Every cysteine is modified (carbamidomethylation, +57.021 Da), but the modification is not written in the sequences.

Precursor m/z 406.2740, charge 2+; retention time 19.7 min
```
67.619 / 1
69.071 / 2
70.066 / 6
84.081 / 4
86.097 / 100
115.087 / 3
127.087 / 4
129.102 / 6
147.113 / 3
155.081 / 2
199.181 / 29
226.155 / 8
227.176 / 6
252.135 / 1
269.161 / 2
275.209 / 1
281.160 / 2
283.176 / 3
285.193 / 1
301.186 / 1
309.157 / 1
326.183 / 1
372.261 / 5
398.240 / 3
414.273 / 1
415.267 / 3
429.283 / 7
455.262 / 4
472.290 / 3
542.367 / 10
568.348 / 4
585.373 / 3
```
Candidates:
1) IILGPK(carb)K | moderate, 80%
Observed mass: 810.533 Da
Fragment assignments:
* 70.066 = P immonium
* 84.081 = K-NH3 immonium
* 86.097 = L/I immonium
* 127.087 = int. GP-CO
* 129.102 = y(1)-H2O+
* 147.113 = y(1)+
* 155.081 = int. GP
* 199.181 = a(2)+
* 227.176 = b(2)+
* 269.161 = int. PK(carb)
* 301.186 = y(2)-NH3+
* 326.183 = int. GPK(carb)
* 398.240 = y(3)-NH3+
* 415.267 = y(3)+
* 455.262 = y(4)-NH3+
* 472.290 = y(4)+
* 568.348 = y(5)-NH3+
* 585.373 = y(5)+

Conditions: Digestion protease: trypsin. Fragmentation: HCD.